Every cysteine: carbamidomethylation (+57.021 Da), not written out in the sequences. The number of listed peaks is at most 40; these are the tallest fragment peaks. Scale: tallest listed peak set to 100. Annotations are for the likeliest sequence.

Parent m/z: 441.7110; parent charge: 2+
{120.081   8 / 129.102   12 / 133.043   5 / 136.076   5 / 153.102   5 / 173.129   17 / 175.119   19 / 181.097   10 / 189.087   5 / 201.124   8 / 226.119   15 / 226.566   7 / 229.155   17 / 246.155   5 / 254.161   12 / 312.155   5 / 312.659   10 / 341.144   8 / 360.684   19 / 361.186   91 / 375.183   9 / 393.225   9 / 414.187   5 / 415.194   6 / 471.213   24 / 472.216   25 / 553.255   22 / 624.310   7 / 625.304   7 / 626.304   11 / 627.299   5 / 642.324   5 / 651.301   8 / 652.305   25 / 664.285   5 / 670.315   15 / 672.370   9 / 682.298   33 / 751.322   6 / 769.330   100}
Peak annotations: 175.12 y1+ +R; 246.16 y2+ +A; 393.23 y3+ +F; 553.26 y4+ +C; 682.30 y5+ +E; 769.33 y6+ +S; 201.12 b2+ +IS; 664.29 y5-H2O+; 751.32 y6-H2O+; 312.16 b3-H2O+; 173.13 a2+; 120.08 Imm-F; 133.04 Imm-C(cam)
Possible peptides:
  ISECFAR	99%
Modifications: only the fixed ones
Calculated mass: 881.4065 Da
Mass error: +1.0 ppm
Cleavages seen: 6 of 6
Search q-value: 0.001
Protein: Diguanylate cyclase (CBS1_03215, A0ABX5QQU9)
Residues: 726-732
Precursor neutral mass: 881.407 Da

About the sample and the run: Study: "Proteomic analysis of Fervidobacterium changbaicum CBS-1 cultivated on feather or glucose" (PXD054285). In terms of species, the sample is from Fervidobacterium changbaicum. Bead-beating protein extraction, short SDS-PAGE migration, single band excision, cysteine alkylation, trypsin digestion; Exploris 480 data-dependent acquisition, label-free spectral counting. Recorded for this sample: strain: CBS-1; genome: CP026721. The digest was prepared with trypsin. Data were collected on Orbitrap Exploris 480.